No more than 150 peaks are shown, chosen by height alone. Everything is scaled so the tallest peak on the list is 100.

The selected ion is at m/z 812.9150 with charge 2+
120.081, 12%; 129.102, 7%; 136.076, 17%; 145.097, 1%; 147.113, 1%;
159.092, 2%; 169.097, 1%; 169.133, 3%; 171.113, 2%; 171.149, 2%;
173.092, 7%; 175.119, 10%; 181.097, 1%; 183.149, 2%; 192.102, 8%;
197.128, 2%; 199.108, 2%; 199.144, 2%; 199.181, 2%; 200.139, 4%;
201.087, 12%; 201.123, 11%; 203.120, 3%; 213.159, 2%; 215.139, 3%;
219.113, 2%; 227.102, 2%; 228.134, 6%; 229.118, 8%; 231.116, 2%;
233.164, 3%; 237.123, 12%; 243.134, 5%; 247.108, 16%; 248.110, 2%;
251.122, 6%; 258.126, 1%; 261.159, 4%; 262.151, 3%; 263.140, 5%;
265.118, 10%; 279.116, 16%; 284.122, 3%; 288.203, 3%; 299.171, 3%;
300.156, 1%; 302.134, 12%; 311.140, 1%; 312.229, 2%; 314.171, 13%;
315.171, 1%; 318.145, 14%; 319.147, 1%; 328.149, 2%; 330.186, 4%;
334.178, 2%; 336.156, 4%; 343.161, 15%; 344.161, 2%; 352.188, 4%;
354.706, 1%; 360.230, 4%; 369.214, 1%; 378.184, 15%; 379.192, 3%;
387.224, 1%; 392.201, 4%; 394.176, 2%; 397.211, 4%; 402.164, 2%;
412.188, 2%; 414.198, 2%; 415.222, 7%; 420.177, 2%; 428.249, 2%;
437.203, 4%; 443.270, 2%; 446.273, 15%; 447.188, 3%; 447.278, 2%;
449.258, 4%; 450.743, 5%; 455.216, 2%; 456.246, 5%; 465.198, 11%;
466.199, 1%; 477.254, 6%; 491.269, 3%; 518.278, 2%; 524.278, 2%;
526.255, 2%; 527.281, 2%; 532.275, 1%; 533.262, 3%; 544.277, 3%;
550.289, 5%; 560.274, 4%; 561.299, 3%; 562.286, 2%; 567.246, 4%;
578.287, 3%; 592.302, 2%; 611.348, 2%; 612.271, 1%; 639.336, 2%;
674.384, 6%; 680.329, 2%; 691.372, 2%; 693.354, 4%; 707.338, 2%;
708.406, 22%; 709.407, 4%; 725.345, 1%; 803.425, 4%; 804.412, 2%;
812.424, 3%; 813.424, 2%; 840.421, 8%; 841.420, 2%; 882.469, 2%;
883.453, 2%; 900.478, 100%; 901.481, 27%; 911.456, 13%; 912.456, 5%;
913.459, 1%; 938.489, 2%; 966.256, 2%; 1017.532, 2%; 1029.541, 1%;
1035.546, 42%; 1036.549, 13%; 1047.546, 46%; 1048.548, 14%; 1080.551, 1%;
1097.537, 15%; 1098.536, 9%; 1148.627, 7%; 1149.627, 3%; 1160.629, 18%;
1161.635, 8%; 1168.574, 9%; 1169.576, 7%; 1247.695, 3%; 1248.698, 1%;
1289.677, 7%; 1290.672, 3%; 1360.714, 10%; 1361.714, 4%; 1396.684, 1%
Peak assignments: 120.081 -> imm(F) | 136.076 -> imm(Y) | 145.097 -> int. TA-CO | 173.092 -> int. TA | 175.119 -> y1 | 199.108 -> int. PE-CO | 201.087 -> int. AE | 201.123 -> int. IS | 215.139 -> int. EL-CO | 227.102 -> int. PE | 233.164 -> int. LF-CO | 237.123 -> a2 | 243.134 -> int. EL | 247.108 -> b2-H2O | 248.110 -> b2-H2O isotope | 261.159 -> int. LF | 262.151 -> y2 | 265.118 -> b2 | 284.122 -> int. TAE-H2O | 300.156 -> int. LDA | 302.134 -> int. TAE | 314.171 -> int. AEL | 315.171 -> int. AEL isotope | 318.145 -> b3-H2O | 319.147 -> b3-H2O isotope | 336.156 -> b3 | 415.222 -> int. TAEL | 437.203 -> a4 | 446.273 -> y4 | 447.188 -> b4-H2O | 447.278 -> y4 isotope | 450.743 -> y8 2+ | 455.216 -> int. PELD | 465.198 -> b4 | 466.199 -> b4 isotope | 524.278 -> y9 2+ | 544.277 -> y5-NH3 | 550.289 -> a5 | 560.274 -> b5-H2O | 561.299 -> y5 | 578.287 -> b5 | 639.336 -> int. PELDAI | 674.384 -> y6 | 707.338 -> b6-H2O | 725.345 -> b6 | 803.425 -> y7 | 882.469 -> y8-H2O | 883.453 -> y8-NH3 | 900.478 -> y8 | 901.481 -> y8 isotope | 1029.541 -> y9-H2O | 1047.546 -> y9 | 1048.548 -> y9 isotope | 1160.629 -> y10 | 1161.635 -> y10 isotope | 1289.677 -> y11 | 1290.672 -> y11 isotope | 1360.714 -> y12 | 1361.714 -> y12 isotope
Peptide call: YTAELFPELDAISR
Estimated confidence: near certain, 99%
PTMs: none
Formula: C74H113N17O24
Calculated monoisotopic mass: 1623.8144 Da
Error: +0.6 ppm
Backbone bonds with an ion: 11 of 13
Species: Myxococcus xanthus
Probably mixed in: DINLAWAFTTQSTR, charge 2, m/z 812.41; its peaks: 229.118 -> b2 | 343.161 -> b3 | 456.246 -> b4 | 527.281 -> b5 | 592.302 -> y5 | 693.354 -> y6 | 840.421 -> y7 | 911.456 -> y8 | 1097.537 -> y9 | 1168.574 -> y10

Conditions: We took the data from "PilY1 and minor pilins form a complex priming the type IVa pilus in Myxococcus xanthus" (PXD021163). Taxonomy: Myxococcus xanthus DK 1622. Conditions of this sample: strain: DK1622 derivative. Proteins were subjected to digestion with trypsin. Mass spectrometer: Q Exactive.